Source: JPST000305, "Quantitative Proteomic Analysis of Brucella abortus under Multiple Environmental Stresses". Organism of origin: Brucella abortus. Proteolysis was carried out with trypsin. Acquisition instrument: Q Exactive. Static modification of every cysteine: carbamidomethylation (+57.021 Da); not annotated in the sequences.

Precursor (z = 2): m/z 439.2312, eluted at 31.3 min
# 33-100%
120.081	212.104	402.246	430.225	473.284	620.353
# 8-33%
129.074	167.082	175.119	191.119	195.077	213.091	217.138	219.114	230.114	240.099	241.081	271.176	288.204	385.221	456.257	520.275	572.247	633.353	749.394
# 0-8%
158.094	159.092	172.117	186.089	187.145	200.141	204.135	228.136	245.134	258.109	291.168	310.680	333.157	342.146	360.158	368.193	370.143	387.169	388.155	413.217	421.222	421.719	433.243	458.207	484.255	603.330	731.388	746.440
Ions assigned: 175.119 -> y1, 288.204 -> y2, 402.246 -> y3, 473.284 -> y4, 620.353 -> y5, 310.680 -> y5++, 749.394 -> y6, 258.109 -> b2, 158.094 -> y1-NH3, 271.176 -> y2-NH3, 385.221 -> y3-NH3, 456.257 -> y4-NH3, 603.330 -> y5-NH3, 731.388 -> y6-H2O, 240.099 -> b2-H2O, 241.081 -> b2-NH3, 387.169 -> b3-H2O, 388.155 -> b3-NH3, 458.207 -> b4-H2O, 572.247 -> b5-H2O, 230.114 -> a2, 430.225 -> parent-H2O++, 186.089 -> int AN, 191.119 -> int FA-CO, 200.141 -> int NL-CO, 219.114 -> int FA, 228.136 -> int NL, 333.157 -> int FAN, 120.081 -> imm(F)
Candidate sequences: {"QEFANLR": "99%"}
Chemical formula: C38H60N12O12; Calculated mass: 876.4454 Da; Precursor error: +2.8 ppm; Share of listed intensity explained: 77%; Backbone bonds with an ion: 6 of 6; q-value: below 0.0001; Residues whose order the peaks leave open: none